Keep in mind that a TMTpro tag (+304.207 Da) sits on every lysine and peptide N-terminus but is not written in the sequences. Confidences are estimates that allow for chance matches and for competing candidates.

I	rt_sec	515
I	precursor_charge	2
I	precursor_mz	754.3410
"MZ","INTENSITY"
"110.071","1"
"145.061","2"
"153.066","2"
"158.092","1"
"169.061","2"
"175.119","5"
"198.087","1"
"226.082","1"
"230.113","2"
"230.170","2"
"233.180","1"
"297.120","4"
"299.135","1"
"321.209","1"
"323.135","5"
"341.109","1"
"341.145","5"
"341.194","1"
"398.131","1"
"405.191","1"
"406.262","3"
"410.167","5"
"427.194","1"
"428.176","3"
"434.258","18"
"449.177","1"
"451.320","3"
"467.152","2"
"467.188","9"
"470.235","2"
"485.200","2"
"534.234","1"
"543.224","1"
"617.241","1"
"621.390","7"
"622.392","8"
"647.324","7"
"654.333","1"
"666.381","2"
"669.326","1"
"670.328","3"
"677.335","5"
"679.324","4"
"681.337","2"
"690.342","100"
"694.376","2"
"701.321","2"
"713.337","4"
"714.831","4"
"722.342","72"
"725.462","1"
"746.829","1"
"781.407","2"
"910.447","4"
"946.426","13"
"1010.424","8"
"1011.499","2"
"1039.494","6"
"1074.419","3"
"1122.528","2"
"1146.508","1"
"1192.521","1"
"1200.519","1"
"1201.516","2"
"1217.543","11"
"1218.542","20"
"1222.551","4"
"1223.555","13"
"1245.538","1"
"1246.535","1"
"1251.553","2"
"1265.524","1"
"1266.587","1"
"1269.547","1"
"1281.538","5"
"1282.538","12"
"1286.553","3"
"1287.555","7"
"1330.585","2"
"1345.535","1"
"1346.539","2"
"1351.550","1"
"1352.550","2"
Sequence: EPYSEEM[Oxidation]M[Oxidation]R (very likely)
Modified residues: oxidation on M7 and oxidation on M8
Molecular formula: C56[13C]7H99N13[15N]2O23S2
Calculated monoisotopic mass: 1506.6655 Da
Mass error: +1.3 ppm
Cleavages seen: 6 of 8
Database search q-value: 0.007
Protein match: Tight junction protein 1 (Tjp1, P39447)
Position in protein: 1006-1014
Taxon: Mus musculus
Measured neutral mass: 1506.667 Da
Order not shown by the fragments: P2-Y3
Annotated peaks:
y1: 175.119
y8: 1074.419
b1: 434.258
b3: 694.376
b4: 781.407
b5: 910.447
b6: 1039.494
y1-NH3: 158.092
y3-CH4SO: 405.191
y4-CH4SO: 534.234
y8-CH4SO: 1010.424
b7-CH4SO: 1122.528
a1: 406.262
a3: 666.381
a6: 1011.499
precursor-CH4SO 2+: 722.342

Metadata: In terms of species, the sample is from Mus musculus. Recorded for this sample: extract: streptavidin-enriched biotinylated proteins; fraction: fraction 2. Proteins were digested with trypsin. Fragmentation technique: HCD.